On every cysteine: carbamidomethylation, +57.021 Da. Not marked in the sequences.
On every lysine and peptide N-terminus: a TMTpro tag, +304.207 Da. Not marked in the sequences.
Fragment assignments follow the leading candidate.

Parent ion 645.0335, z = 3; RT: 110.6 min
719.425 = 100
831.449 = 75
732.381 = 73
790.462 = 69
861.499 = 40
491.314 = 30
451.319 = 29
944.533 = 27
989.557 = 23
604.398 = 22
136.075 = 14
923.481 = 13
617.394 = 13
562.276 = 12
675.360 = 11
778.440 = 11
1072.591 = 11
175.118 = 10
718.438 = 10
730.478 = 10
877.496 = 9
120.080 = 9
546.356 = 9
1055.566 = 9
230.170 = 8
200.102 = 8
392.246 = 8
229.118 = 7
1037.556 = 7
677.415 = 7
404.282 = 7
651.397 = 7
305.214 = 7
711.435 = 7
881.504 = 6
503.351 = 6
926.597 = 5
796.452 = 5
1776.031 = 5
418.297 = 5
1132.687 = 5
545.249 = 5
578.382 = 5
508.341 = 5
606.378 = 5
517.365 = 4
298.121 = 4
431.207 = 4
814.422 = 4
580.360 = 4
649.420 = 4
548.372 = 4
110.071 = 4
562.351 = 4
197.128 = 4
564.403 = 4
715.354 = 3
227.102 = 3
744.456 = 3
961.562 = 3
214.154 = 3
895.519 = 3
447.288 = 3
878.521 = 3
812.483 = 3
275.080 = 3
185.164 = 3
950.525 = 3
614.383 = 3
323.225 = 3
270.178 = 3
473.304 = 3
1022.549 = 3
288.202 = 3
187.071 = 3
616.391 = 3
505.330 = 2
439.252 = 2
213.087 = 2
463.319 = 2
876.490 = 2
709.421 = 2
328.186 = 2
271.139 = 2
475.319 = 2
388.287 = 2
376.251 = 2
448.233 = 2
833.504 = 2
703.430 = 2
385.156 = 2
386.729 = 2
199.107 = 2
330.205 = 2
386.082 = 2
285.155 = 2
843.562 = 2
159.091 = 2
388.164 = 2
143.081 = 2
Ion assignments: y_1 = 175.118, y_2 = 288.202, y_3 = 448.233, y_4 = 562.276, y_5 = 675.360, y_6 = 732.381, y_7 = 831.449, y_8 = 944.533, y_9 = 1072.591, b_1 = 392.246, b_2 = 491.314, b_3 = 604.398, b_4 = 719.425, b_5 = 790.462, b_6 = 861.499, b_7 = 989.557, y_3-NH3 = 431.207, y_4-NH3 = 545.249, y_6-NH3 = 715.354, y_7-NH3 = 814.422, y_9-NH3 = 1055.566, b_2-H2O = 473.304, a_2 = 463.319, a_6 = 833.504, a_7 = 961.562, AA internal = 143.081, DA internal = 187.071, AQ internal = 200.102, LD internal = 229.118, AAQ internal = 271.139, NC internal = 275.080, GLN internal = 285.155, VLD internal = 328.186, LNC internal = 388.164, intact tag = 305.214
Putative peptide: SVLDAAQIVGLNCLR
How sure: very high, 99%
Could also be: none
Precursor error: -0.0 ppm; Bond coverage: 14 of 14; From protein: Heat shock protein 105 kDa (Hsph1, Q61699); Position in protein: 155-169; Protein's organism: Mus musculus; Measured neutral mass: 1932.079 Da; Order not shown by the fragments: none
Probable co-eluting peptide: AVAALLTIPEAEK (3+), giving y_1 = 451.319, b_2 = 475.319, b_3 = 546.356, y_2 = 580.360, b_4 = 617.394, y_3 = 651.397, b_5 = 730.478, b_6 = 843.562, y_5 = 877.496

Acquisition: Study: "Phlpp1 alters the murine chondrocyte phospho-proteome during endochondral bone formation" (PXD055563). The sample is from Mus musculus. Sample details: material: chondrocytes; extract: total protein (unenriched); fraction: 03. Digest: trypsin. Acquired on Orbitrap Fusion Lumos.